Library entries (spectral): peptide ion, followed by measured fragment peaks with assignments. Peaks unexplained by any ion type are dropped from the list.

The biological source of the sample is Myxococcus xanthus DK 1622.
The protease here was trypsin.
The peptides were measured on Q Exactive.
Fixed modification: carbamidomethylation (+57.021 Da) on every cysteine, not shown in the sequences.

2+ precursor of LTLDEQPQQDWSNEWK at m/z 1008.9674
1) [147.113,5.0] y1
2) [187.144,12.4] a2
3) [197.128,10.7] b2-H2O
4) [215.139,19.3] b2
5) [310.212,10.6] b3-H2O
6) [330.166,11.4] TLD internal
7) [333.192,10.8] y2
8) [354.177,5.2] QPQ internal
9) [358.161,8.9] LDE internal
10) [373.135,12.8] DEQ internal
11) [443.250,11.3] b4
12) [459.209,8.8] TLDE internal
13) [469.203,8.0] PQQD internal
14) [554.281,7.2] b5-H2O
15) [572.296,6.9] b5
16) [659.294,7.8] y10^2+
17) [663.308,13.5] y5
18) [682.337,6.4] b6-H2O
19) [700.356,9.7] b6
20) [714.314,10.4] y11-H2O^2+
21) [849.386,15.0] y6
22) [964.408,12.8] y7
23) [1092.472,7.4] y8
24) [1220.528,5.3] y9
25) [1299.572,5.1] y10-H2O
26) [1300.566,8.4] y10-NH3
27) [1317.587,100.0] y10
28) [1428.612,11.9] y11-NH3
29) [1574.685,5.6] y12
30) [1689.711,8.0] y13
Probability: 0.99

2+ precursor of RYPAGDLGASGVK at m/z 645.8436
1) [112.088,9.4] Imm-R-NH3
2) [127.051,16.4] SG-H2O internal
3) [129.103,79.0] y1-H2O
4) [130.086,57.5] y1-NH3
5) [145.061,11.9] SG internal
6) [147.113,100.0] y1
7) [198.088,12.2] GAS-H2O internal
8) [201.123,16.6] DL-CO internal
9) [216.098,21.2] GAS internal
10) [229.117,15.5] DL internal
11) [246.181,17.6] y2
12) [303.202,21.3] y3
13) [320.172,15.5] b2
14) [390.233,16.9] y4
15) [415.711,27.6] b8^2+
16) [485.742,15.0] b10-H2O^2+
17) [514.256,11.1] b11-H2O^2+
18) [631.380,24.3] y7
19) [636.839,19.5] precursor-H2O^2+
20) [637.333,34.8] precursor-NH3^2+
21) [660.311,57.1] b6
22) [773.393,12.5] b7
23) [830.415,24.4] b8
24) [873.457,8.9] a9
25) [901.456,20.8] b9
26) [971.512,21.6] y11
27) [1045.506,71.9] b11
28) [1116.578,42.3] y12-H2O
29) [1144.567,32.0] b12
Probability: 0.99